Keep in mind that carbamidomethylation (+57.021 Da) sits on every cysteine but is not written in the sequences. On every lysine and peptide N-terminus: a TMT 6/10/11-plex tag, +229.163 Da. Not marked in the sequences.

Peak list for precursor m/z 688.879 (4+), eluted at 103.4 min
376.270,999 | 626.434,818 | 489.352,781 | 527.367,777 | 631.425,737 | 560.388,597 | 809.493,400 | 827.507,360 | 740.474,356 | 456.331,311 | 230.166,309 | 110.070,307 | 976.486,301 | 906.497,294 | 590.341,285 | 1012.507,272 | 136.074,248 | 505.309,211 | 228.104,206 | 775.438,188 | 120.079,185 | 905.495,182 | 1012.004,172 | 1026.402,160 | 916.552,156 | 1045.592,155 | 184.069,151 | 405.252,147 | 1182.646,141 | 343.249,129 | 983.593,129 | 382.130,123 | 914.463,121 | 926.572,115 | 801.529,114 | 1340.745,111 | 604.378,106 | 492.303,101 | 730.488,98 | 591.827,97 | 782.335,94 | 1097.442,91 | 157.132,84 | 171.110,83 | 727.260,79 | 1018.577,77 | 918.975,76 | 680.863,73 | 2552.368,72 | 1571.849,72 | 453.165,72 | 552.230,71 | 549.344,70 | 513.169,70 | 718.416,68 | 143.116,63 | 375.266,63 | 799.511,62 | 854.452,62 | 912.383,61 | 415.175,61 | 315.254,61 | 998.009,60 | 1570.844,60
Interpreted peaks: y(1) +K at 376.270, y(2) +L at 489.352, y(3) +A at 560.388, y(4) +A at 631.425, y(5) +V at 730.488, y(6) +A at 801.529, y(7) +D at 916.552, y(8) +E at 1045.592, y(9) +H at 1182.646, y(9)++ at 591.827, b(1) +I at 343.249, b(2) +L at 456.331, b(3) +A at 527.367, b(4) +V at 626.434, b(5) +N at 740.474, b(6) +S at 827.507, b(7) +V at 926.572, b(8) +G at 983.593, b(11) +LED at 1340.745, b(13) +VM at 1570.844, b(14)++ +H at 854.452, b(15)++ +E at 918.975, b(16)++ +D at 976.486, b(17)++ +A at 1012.004, y(17)-H2O++ at 998.009, b(6)-H2O at 809.493, a(1) at 315.254, a(6) at 799.511, int. AV-CO at 143.116, int. AV at 171.110, int. HED at 382.130, int. GLED at 415.175, int. HEDA at 453.165, int. MHED at 513.169, imm H at 110.070, tag ion at 230.166, b(17)++ isotope at 1012.507, b(13) isotope at 1571.849
Proposed peptide: ILAVNSVGLEDVMHEDAVAALK, high, 99%
Calculated mass: 2751.5246 Da | Bond coverage: 18 of 21 | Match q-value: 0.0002

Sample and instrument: The material is from Mus musculus. The sample: run type: fraction series; material: striatum; mixed conditions: vehicle + L-dopa and sitagliptin + L-dopa; fraction: fraction 07. Protease used: trypsin. Instrument and fragmentation method: Orbitrap Exploris 240, HCD.